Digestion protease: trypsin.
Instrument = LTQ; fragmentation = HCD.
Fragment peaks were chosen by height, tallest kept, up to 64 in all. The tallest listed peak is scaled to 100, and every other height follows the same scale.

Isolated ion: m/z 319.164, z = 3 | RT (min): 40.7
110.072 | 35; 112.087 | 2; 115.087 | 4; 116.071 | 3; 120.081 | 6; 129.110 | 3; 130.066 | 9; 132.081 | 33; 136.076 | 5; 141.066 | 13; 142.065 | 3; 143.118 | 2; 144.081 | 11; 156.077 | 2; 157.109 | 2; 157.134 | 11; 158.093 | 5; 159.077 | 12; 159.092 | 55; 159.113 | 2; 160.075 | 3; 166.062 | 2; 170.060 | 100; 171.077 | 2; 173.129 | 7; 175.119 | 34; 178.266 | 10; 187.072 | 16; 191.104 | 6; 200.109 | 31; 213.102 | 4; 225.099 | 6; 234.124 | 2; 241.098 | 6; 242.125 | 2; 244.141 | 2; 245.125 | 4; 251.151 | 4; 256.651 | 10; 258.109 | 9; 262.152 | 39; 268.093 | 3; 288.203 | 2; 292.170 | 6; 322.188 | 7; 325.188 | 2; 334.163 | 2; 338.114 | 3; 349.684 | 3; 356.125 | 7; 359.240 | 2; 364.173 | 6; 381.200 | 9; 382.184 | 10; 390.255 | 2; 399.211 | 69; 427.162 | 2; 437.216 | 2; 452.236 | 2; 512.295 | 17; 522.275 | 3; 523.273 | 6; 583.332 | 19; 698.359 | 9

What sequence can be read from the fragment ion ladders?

Since the precursor at m/z 319.164 has charge 3+, its neutral mass is 954.470 Da.

y ions, from the C-terminus, starting at water plus a proton (19.018):
y1 175.119: +156.101 = R
y2 262.152: +87.033 = S
y3 399.211: +137.059 = H
y4 512.295: +113.084 = L/I
y5 583.332: +71.037 = A
y6 698.359: +115.027 = D
Beyond the last y ion, up to the whole peptide (MH+): 257.12 = a gap that may be A + W, or E + K, or E + Q (this step gives no order)

Partial sequence: <gap 257.12>DALHSR. L is written for L/I.

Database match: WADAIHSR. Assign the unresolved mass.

WA accounts for the 257.12 gap (calc. 257.116).
Calculated mass 954.467 Da; observed 954.470 Da.

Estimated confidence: very strong
Peak labels:
110.072 immonium H
112.087 immonium R-NH3
157.109 y1-H2O
158.093 y1-NH3
159.077 internal-AD-CO
159.092 immonium W
175.119 y1
187.072 internal-AD
191.104 y3-H2O++
200.109 y3++
225.099 internal-HS
244.141 y2-H2O
245.125 y2-NH3
251.151 internal-IH
256.651 y4++
258.109 internal-ADA
262.152 y2
292.170 y5++
322.188 internal-AIH
349.684 y6++
381.200 y3-H2O
382.184 y3-NH3
399.211 y3
437.216 internal-DAIH
512.295 y4
583.332 y5
698.359 y6